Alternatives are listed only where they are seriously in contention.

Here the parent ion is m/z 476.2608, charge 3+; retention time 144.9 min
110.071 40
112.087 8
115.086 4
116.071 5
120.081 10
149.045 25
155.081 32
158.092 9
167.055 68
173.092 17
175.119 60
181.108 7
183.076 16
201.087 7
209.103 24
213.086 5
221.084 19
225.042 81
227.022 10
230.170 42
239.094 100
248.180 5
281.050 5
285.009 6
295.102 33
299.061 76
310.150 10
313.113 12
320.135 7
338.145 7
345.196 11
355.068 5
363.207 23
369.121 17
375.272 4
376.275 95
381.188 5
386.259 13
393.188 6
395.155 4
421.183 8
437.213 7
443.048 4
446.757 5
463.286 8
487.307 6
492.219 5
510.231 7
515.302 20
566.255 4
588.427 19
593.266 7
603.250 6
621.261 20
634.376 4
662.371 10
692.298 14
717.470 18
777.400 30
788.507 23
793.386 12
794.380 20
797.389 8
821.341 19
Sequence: EAETAHAELVK[+229.1629], very strong
Modified residues: a TMT 6/10/11-plex tag on K11 | Elemental formula: C59[13C]4H104N15[15N]O21 | Cleavages seen: 6 of 10 | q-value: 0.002 | Precursor neutral mass: 1425.761 Da | Residues the ladder does not order: E1-A2, E3-A5, L9-V10
Labelled peaks: H immonium 110.07, a2 173.09, b2-18 183.08, b2 201.09, intact tag 230.17, int TAH 310.15, int HAE-18 320.14, int HAE 338.15, y1 376.28, int TAHA 381.19, y6(2+) 463.29, y3 588.43, b6-18 621.26, b7-18 692.30, y4 717.47, y5 788.51, b8-18 821.34

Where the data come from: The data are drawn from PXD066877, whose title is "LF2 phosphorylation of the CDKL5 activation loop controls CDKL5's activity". The sample derives from Chlamydomonas reinhardtii. Recorded for this sample: method: TMT 6-plex, Q Exactive Plus. Digestion: trypsin. Frag. method: HCD.